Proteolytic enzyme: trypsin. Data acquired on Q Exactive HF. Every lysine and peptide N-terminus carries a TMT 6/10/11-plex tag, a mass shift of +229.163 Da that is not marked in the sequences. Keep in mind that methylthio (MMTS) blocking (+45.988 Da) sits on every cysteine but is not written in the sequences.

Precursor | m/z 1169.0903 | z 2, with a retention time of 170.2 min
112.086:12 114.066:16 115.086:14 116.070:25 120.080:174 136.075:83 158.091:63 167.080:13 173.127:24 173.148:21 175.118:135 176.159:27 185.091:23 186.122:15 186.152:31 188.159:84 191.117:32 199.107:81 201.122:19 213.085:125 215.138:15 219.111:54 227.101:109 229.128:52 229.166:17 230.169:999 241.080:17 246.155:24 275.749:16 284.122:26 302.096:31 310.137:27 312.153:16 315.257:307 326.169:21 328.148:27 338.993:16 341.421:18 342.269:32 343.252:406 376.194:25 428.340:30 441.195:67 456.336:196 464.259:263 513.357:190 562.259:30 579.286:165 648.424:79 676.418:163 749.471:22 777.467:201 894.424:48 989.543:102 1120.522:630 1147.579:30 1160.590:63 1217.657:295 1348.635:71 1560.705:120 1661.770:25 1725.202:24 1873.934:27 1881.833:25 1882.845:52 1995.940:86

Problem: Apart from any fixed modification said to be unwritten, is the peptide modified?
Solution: No reportable modification.

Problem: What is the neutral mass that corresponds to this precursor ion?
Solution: Take the m/z, subtract 1.00728, multiply what remains by 2, and you get 2336.166 Da.

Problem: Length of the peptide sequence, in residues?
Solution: Number of residues: 19.

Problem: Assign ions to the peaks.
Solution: [(175.12, "y1"), (246.16, "y2"), (464.26, "y4"), (579.29, "y5"), (894.42, "y8"), (1120.52, "y10"), (1348.64, "y12"), (1560.71, "y14"), (1661.77, "y15"), (1881.83, "y17"), (343.25, "b1"), (456.34, "b2"), (513.36, "b3"), (676.42, "b4"), (777.47, "b5"), (989.54, "b7"), (1217.66, "b9"), (1873.93, "b15"), (158.09, "y1-NH3"), (229.13, "y2-NH3"), (376.19, "y3-NH3"), (562.26, "y5-NH3"), (315.26, "a1"), (428.34, "a2"), (648.42, "a4"), (749.47, "a5"), (173.13, "int TV-CO"), (185.09, "int PD-CO"), (191.12, "int AF-CO"), (199.11, "int TP"), (201.12, "int TV"), (213.09, "int PD"), (219.11, "int AF"), (227.10, "int PE"), (302.10, "int DDA"), (310.14, "int PET-H2O"), (326.17, "int PDL"), (328.15, "int PET"), (441.20, "int PDLD"), (112.09, "immonium R-NH3"), (120.08, "immonium F"), (136.08, "immonium Y"), (230.17, "whole tag"), (1882.85, "y17 isotope")]

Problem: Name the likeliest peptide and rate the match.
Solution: IIGYTPDLDPETVDDAFAR - firm, 99%

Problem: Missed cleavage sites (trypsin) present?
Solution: Zero missed sites.

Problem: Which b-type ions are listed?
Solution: b1, b2, b3, b4, b5, b7, b9 and b15.

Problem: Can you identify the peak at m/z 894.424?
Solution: The ion y8 gives the peak at m/z 894.424; it corresponds to the last 8 residues (TVDDAFAR), charge 1+.